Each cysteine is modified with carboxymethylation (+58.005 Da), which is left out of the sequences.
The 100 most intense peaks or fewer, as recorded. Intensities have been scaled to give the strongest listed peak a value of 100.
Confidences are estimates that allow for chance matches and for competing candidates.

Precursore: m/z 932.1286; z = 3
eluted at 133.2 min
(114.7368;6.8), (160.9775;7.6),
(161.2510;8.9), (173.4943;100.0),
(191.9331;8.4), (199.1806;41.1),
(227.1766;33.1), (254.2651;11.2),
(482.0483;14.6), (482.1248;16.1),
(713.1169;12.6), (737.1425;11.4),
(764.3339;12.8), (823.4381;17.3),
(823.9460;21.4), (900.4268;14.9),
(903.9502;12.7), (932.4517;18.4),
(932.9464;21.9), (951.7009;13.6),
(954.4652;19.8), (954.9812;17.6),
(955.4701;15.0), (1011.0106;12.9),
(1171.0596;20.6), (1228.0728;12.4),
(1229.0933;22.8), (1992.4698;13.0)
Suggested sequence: ILLDGCTITCPCLEYENRPLLIK 90%
Mods: only the fixed ones
Formula: C122H200N28O40S3
Mass error: +0.0 ppm
Protein match: Pleckstrin-2 (PLEK2, Q9NYT0)
Residues whose order the peaks leave open: D4-T7, P11-K23
Fragment ions:
y13++ 823.4381
y14++ 903.9502
y15++ 954.4652
y16++ 1011.0106
y20++ 1228.0728
b2+ 227.1766
a2+ 199.1806
y13++ isotope 823.9460

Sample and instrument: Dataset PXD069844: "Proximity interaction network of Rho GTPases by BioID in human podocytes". Species: Homo sapiens. Conditions of this sample: material: immortalized podocytes, streptavidin pulldown; treatment: BioID bait Rac1; genotype: wild type. Proteolysis was carried out with trypsin. The peptides were measured on Orbitrap Fusion.